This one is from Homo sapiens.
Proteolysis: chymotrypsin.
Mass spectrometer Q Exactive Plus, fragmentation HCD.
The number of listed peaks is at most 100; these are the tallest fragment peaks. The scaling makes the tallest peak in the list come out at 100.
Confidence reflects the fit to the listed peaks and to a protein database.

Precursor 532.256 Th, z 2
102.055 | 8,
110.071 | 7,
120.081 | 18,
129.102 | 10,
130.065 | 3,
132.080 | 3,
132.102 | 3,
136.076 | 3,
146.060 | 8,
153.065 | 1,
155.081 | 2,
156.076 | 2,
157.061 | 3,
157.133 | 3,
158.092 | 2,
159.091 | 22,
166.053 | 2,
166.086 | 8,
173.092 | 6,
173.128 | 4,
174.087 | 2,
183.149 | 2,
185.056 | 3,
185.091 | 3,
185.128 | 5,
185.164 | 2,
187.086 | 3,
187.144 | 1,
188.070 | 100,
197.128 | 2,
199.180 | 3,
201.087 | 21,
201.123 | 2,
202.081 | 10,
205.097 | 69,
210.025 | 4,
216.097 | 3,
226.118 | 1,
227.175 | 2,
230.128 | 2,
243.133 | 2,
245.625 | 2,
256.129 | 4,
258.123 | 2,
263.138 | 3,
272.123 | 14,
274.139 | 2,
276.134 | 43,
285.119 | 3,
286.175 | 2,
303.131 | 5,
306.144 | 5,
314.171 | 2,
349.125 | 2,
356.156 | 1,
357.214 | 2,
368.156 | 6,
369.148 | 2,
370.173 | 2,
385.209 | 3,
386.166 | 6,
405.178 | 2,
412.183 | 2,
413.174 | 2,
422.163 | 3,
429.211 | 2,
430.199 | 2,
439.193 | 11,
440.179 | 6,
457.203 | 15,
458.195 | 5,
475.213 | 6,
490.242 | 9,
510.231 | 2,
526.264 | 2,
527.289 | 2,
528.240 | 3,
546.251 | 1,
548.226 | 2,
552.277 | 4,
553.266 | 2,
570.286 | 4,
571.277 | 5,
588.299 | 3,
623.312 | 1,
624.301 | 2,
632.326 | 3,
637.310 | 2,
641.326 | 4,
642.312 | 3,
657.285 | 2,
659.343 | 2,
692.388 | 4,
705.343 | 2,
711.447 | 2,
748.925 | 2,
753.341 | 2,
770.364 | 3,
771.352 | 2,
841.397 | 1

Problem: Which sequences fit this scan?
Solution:
1) SNTTAIAEAW [confident]

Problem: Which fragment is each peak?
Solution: 205.10 -> y1 | 276.13 -> y2 | 159.09 -> Imm-W | 457.20 -> b5-H2O | 272.12 -> int(AEA) | 202.08 -> b2 | 102.06 -> Imm-E | 475.21 -> b5 | 386.17 -> b4-H2O | 458.20 -> b5-NH3 | 571.28 -> b6-NH3 | 303.13 -> b3 | 570.29 -> b6-H2O | 256.13 -> int(TTA-H2O) | 641.33 -> b7-H2O | 285.12 -> b3-H2O | 385.21 -> int(AIAE) | 642.31 -> b7-NH3 | 588.30 -> b6 | 187.09 -> y1-H2O | 770.36 -> b8-H2O | 185.06 -> b2-NH3 | 314.17 -> int(IAE) | 274.14 -> int(TTA) | 258.12 -> y2-H2O | 286.18 -> int(TAI) | 357.21 -> int(TAIA) | 405.18 -> y3 | 771.35 -> b8-NH3 | 659.34 -> b7 | 174.09 -> a2 | 841.40 -> b9-H2O

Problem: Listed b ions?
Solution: b2, b3, b5, b6 and b7.

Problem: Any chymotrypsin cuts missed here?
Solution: None present.

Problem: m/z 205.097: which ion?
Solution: m/z 205.097 is labelled y1, which refers to the last residue (W), charge 1+.

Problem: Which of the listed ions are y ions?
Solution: y1, y2 and y3.